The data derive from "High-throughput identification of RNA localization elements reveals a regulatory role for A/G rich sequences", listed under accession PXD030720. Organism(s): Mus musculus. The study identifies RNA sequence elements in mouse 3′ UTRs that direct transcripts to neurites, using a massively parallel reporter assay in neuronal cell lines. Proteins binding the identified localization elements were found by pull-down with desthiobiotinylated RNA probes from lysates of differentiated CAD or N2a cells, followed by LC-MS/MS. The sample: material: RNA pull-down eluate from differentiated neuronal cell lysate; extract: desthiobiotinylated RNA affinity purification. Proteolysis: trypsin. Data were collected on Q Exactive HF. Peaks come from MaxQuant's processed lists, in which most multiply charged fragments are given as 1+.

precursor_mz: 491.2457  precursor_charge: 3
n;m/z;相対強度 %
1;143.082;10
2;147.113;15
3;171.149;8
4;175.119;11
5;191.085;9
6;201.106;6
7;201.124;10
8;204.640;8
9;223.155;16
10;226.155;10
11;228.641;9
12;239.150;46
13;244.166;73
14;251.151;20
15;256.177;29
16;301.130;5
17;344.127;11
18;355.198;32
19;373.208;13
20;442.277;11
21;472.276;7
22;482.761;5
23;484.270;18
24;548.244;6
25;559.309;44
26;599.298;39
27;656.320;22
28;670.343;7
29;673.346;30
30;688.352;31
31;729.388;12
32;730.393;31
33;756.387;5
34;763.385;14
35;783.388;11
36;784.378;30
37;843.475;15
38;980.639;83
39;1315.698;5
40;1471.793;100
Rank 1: VRPMDGQESVEPK
Chance of being right: 0.99
Elemental formula: C61H102N18O22S; Intensity explained: 50%; Bond coverage: 10 of 12; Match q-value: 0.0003; From protein: AF4/FMR2 family member 4 (Aff4, Q9ESC8); Residues: 252-264; Organism: Mus musculus; Cleavage: one end was not made by the enzyme; Order taken from the database: V1-R2, P3-M4
Fragment assignments: y1 147.113, y2-H2O 226.155, b2-NH3 239.150, y2 244.166, b2 256.177, internal-PMD 344.127, y3-H2O 355.198, y3 373.208, y4 472.276, b4 484.270, y5 559.309, b5 599.298, b6 656.320, y6-H2O 670.343, y6 688.352, a7 756.387, b7 784.378